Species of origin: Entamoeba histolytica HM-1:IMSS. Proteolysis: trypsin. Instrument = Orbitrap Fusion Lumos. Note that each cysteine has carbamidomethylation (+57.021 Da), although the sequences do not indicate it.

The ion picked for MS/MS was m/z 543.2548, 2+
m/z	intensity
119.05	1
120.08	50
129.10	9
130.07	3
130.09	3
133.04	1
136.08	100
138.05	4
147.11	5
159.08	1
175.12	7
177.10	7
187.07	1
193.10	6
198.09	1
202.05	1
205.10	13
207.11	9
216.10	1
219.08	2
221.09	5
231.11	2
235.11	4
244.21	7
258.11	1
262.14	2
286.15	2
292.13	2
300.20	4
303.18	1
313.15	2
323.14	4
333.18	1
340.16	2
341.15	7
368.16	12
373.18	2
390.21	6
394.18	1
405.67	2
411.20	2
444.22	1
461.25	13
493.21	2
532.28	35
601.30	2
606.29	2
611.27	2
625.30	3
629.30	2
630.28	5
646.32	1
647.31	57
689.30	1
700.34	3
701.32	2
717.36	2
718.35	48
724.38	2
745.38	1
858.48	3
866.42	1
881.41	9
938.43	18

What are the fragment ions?
mz,ion
136.08,imm. Y
647.31,y6
120.08,imm. F
718.35,y7
532.28,y5
938.43,y9
205.10,b2
461.25,y4
368.16,b3
207.11,YA-CO internal
881.41,y8
175.12,y1
177.10,a2
390.21,y3
193.10,GY-CO internal
221.09,GY internal
630.28,y6-NH3
235.11,YA internal
700.34,y7-H2O
292.13,GYA internal
629.30,y6-H2O
286.15,y2-NH3
701.32,y7-NH3
373.18,y3-NH3
340.16,a3
303.18,y2
159.08,AS internal
216.10,SQ internal
258.11,AN[Deamidated]A internal
198.09,SQ-H2O internal
187.07,AN[Deamidated] internal
444.22,y4-NH3

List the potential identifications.
FGYAN[Deamidated]AASQR
P(correct): 0.99
Other possibilities: none close